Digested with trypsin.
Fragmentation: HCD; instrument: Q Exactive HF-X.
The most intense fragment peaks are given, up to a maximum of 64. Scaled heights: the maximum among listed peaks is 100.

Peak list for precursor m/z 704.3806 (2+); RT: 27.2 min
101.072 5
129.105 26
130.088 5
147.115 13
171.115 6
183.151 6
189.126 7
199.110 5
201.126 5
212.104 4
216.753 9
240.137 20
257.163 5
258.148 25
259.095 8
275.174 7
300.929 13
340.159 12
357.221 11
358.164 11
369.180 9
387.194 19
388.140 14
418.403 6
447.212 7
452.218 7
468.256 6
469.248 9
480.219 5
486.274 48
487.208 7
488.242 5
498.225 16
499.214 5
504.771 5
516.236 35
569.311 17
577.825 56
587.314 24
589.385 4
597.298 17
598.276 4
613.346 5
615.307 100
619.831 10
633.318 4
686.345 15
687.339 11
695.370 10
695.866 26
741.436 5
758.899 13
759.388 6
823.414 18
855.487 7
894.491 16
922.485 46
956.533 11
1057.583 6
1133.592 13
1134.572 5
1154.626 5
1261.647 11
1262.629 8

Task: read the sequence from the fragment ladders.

Neutral mass 1406.747 Da (precursor m/z 704.3806, 2+).

y series from the C-terminal end, starting value H2O + H+ (19.018):
y1 147.115: +128.097 = K
y2 275.174: +128.059 = Q
y4 486.274: +211.100 = maybe N + P; order not shown
y6 741.436: +255.162 = maybe R + V; order not shown
y7 855.487: +114.051 = N
y8 956.533: +101.046 = T
y9 1057.583: +101.050 = T
y10 1154.626: +97.043 = P
Difference between MH+ and the last y ion: 253.13 = an unassigned stretch

b ions: N-terminus first, starting mass one proton (1.007):
b ion 452.218: +451.211 = an unassigned stretch
b ion 823.414: +371.196 = an unassigned stretch
b ion 922.485: +99.071 = V
b ion 1133.592: +211.107 = maybe N + P; order not shown
b ion 1261.647: +128.055 = Q
MH+ - H2O - last b ion: 128.10 = K

Given the precursor mass, the b ion at 823.414 and the y ion at 741.436 break bonds that are 156.09 apart: R

Reading, N- to C-terminus: <253.13>PTTNRV<211.107>QK (unresolved stretches are given as masses).

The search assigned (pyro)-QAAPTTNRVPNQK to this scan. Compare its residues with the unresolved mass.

253.13 Da is (pyro)-QAA, whose residues add up to 253.106.
211.107 Da is PN, whose residues add up to 211.096.
Total: 1406.727 Da calculated, 1406.747 Da from the precursor.

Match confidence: confident, 99%
Matched peaks: 101.072 imm Q; 129.105 y1-H2O; 130.088 y1-NH3; 147.115 y1; 240.137 int(AAP); 257.163 y2-H2O; 258.148 y2-NH3; 275.174 y2; 452.218 b5; 469.248 y4-NH3; 486.274 y4; 569.311 y10-NH3++; 577.825 y10++; 613.346 y11++; 695.370 prec-H2O++; 695.866 prec-NH3++; 741.436 y6; 823.414 b8; 855.487 y7; 894.491 a9; 922.485 b9; 956.533 y8; 1057.583 y9; 1133.592 b11; 1154.626 y10; 1261.647 b12